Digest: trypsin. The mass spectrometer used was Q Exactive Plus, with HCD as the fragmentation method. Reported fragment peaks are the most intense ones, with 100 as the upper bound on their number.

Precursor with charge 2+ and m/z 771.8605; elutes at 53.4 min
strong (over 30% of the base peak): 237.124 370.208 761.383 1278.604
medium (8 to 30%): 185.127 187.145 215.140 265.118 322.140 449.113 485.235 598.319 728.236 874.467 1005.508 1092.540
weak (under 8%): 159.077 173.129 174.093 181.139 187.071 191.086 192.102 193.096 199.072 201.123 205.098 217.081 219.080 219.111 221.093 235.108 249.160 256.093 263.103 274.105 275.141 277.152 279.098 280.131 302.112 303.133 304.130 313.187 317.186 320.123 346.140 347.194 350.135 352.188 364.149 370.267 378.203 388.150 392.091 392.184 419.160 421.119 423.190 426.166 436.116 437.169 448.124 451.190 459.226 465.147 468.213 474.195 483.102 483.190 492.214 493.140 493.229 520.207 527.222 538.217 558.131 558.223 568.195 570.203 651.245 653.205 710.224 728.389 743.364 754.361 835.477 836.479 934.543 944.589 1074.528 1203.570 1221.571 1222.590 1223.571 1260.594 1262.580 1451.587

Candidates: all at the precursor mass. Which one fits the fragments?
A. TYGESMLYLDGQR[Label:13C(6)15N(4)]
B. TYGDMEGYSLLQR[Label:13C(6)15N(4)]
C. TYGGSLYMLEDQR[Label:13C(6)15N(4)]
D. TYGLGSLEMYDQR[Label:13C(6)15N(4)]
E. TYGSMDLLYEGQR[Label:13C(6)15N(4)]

A. The b and y ions that match come to 13 for A, 7 for B, 6 for C, 6 for D and 7 for E.

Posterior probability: 99%
Fragment annotation: [(185.13, "y1"), (313.19, "y2"), (370.21, "y3"), (485.24, "y4"), (598.32, "y5"), (761.38, "y6"), (874.47, "y7"), (1005.51, "y8"), (1092.54, "y9"), (1278.60, "y11"), (265.12, "b2"), (322.14, "b3"), (538.22, "b5"), (468.21, "y4-NH3"), (1074.53, "y9-H2O"), (1203.57, "y10-H2O"), (1260.59, "y11-H2O"), (304.13, "b3-H2O"), (520.21, "b5-H2O"), (651.25, "b6-H2O"), (237.12, "a2"), (159.08, "int GE-CO"), (187.07, "int GE"), (191.09, "int SM-CO"), (193.10, "int YG-CO"), (199.07, "int ES-H2O"), (217.08, "int ES"), (219.08, "int SM"), (221.09, "int YG"), (256.09, "int GES-H2O"), (274.11, "int GES"), (350.14, "int YGE"), (392.18, "int YLD"), (437.17, "int YGES")]